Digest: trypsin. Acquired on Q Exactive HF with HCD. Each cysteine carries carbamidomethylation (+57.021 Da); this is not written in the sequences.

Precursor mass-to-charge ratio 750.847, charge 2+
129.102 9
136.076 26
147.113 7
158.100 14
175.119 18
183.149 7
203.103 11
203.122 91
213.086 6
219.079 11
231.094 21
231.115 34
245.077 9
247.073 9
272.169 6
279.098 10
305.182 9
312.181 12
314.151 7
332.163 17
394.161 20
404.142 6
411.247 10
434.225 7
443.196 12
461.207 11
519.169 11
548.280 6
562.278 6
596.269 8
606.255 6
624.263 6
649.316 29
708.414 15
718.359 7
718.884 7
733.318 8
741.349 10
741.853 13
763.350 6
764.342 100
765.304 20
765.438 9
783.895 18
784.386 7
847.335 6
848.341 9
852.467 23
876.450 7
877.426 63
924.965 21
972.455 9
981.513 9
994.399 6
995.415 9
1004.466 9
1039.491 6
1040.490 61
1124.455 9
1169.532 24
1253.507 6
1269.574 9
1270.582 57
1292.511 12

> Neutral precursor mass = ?
It is 1499.679 Da, since (m/z − 1.00728) × 2 gives that value.

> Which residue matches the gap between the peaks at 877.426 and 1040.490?
Spacing 163.064 -> tyrosine (Y), residue mass 163.063.

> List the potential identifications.
MVTEYLN[+0.9840]SQESAK
Confidence: very high
Runners-up: nothing close

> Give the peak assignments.
147.113 = y1 | 305.182 = y3 | 434.225 = y4 | 562.278 = y5 | 649.316 = y6 | 764.342 = y7 | 877.426 = y8 | 1040.490 = y9 | 1169.532 = y10 | 1270.582 = y11 | 231.115 = b2 | 332.163 = b3 | 461.207 = b4 | 129.102 = y1-H2O | 314.151 = b3-H2O | 443.196 = b4-H2O | 606.255 = b5-H2O | 203.122 = a2 | 394.161 = internal TEY | 136.076 = imm. Y

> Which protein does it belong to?
Staphylococcal nuclease domain-containing protein (snd1, A0A8D3C6M3), residues 984 to 996; the same sequence is also encoded elsewhere (other genes: 1).

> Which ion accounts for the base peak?
m/z 764.342 represents y7, namely the last 7 residues (NSQESAK), charge 1+.

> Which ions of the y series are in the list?
y1, y3, y4, y5, y6, y7, y8, y9, y10 and y11.

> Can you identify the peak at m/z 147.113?
The ion y1 gives the peak at m/z 147.113; it corresponds to the last residue (K), charge 1+.